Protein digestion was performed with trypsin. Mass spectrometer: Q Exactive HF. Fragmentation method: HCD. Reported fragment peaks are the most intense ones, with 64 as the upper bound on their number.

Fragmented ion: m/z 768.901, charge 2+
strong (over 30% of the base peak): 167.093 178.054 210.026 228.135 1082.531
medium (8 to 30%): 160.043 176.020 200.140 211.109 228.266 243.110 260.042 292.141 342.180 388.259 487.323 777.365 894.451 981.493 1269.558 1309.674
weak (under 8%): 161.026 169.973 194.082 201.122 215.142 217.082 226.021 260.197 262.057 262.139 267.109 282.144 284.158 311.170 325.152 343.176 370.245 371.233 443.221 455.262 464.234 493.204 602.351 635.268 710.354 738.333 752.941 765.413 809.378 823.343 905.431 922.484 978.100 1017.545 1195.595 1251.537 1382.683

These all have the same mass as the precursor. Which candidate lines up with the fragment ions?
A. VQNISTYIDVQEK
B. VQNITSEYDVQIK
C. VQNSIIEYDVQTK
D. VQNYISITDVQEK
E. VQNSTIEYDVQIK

Result: B, VQNITSEYDVQIK. b and y ions that find a matching peak: 6 for A, 12 for B, 3 for C, 3 for D and 9 for E.

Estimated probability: 99%
Ions assigned:
- 260.20: y2 +IK
- 388.26: y3 +Q
- 487.32: y4 +V
- 602.35: y5 +D
- 765.41: y6 +Y
- 894.45: y7 +E
- 981.49: y8 +S
- 1082.53: y9 +T
- 1309.67: y11 +NI
- 228.14: b2 +VQ
- 342.18: b3 +N
- 455.26: b4 +I
- 370.25: y3-H2O
- 371.23: y3-NH3
- 710.35: y12-H2O^2+
- 211.11: b2-NH3
- 325.15: b3-NH3
- 200.14: a2